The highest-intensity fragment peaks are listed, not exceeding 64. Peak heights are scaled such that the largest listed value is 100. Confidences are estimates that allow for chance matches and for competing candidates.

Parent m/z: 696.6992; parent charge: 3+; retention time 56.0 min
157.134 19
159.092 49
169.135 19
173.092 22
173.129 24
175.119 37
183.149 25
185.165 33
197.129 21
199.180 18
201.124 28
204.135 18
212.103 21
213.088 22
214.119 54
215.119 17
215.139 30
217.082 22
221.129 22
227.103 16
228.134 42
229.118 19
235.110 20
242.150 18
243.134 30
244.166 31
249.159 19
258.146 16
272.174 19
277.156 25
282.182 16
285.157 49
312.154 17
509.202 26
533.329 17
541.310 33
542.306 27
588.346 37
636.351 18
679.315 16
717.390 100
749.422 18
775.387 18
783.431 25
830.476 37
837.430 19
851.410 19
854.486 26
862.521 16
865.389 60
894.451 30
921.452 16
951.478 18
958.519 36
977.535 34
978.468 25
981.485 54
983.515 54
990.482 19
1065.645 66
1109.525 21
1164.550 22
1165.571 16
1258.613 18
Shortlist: {"LAARLEEAEM[Oxidation]QIESLNVR": "fairly confident, 90%"}
Modifications: oxidation on M10 | Elemental formula: C87H150N26O31S | Calculated mass: 2087.0681 Da | Mass error: +3.7 ppm | Intensity explained: 22% | Cleavages seen: 8 of 17 | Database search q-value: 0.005 | Precursor neutral mass: 2087.076 Da | Residues whose order the peaks leave open: L1-E7, S14-V17
Identified fragments: 175.119 y_1 | 588.346 y_5 | 717.390 y_6 | 830.476 y_7 | 958.519 y_8 | 783.431 b_7 | 854.486 b_8 | 983.515 b_9 | 1258.613 b_11 | 157.134 a_2

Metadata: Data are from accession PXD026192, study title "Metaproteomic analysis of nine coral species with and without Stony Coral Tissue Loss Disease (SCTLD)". Conditions of this sample: organism: Pseudodiploria strigosa; material: coral nubbin (tissue with skeleton). The peptides result from digestion with trypsin. Measured on Orbitrap Fusion Lumos.